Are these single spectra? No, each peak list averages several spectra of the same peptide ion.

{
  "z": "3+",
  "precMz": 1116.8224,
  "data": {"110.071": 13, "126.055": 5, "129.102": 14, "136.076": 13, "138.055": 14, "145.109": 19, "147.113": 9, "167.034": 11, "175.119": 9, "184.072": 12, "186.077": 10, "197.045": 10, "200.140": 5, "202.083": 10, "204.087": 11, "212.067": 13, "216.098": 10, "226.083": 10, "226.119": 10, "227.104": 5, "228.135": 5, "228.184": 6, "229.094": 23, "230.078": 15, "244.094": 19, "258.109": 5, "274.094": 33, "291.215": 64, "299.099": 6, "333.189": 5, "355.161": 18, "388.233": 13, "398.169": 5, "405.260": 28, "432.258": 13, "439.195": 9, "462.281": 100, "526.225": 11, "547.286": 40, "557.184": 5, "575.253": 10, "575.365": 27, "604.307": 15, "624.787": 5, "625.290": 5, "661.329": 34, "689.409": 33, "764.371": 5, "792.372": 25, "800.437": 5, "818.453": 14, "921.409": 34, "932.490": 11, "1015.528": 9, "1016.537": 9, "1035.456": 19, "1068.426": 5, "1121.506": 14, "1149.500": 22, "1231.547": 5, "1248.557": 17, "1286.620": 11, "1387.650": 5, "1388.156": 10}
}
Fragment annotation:
m/z 145.109: intact tag
m/z 184.072: SN-H2O internal
m/z 200.140: NL-CO internal
m/z 202.083: SN internal
m/z 216.098: EN-CO internal
m/z 226.083: EN-H2O internal
m/z 228.135: NL internal
m/z 229.094: NN internal
m/z 230.078: DN internal
m/z 244.094: EN internal
m/z 291.215: y1
m/z 333.189: b2
m/z 388.233: y2-NH3
m/z 405.260: y2
m/z 432.258: b3
m/z 462.281: y3
m/z 547.286: b4
m/z 575.365: y4
m/z 661.329: b5
m/z 689.409: y5
m/z 764.371: a6
m/z 792.372: b6
m/z 800.437: y6-H2O
m/z 818.453: y6
m/z 921.409: b7
m/z 932.490: y7
m/z 1015.528: y8-H3PO4
m/z 1016.537: y8-H3PO4 isotope
m/z 1035.456: b8
m/z 1121.506: a9
m/z 1149.500: b9
m/z 1231.547: b10-NH3
m/z 1248.557: b10
Possible sequences: {"(+144.10)-STVDNMENNVNDSNLNESNT(+79.97)NENIGNK(+144.10)": 0.50, "(+144.10)-STVDNMENNVNDS(+79.97)NLNESNTNENIGNK(+144.10)": 0.25, "(+144.10)-STVDNMENNVNDSNLNES(+79.97)NTNENIGNK(+144.10)": 0.20}
Localization is not certain.

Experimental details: Sampled organism(s): Plasmodium falciparum. Precursor fragmentation: HCD.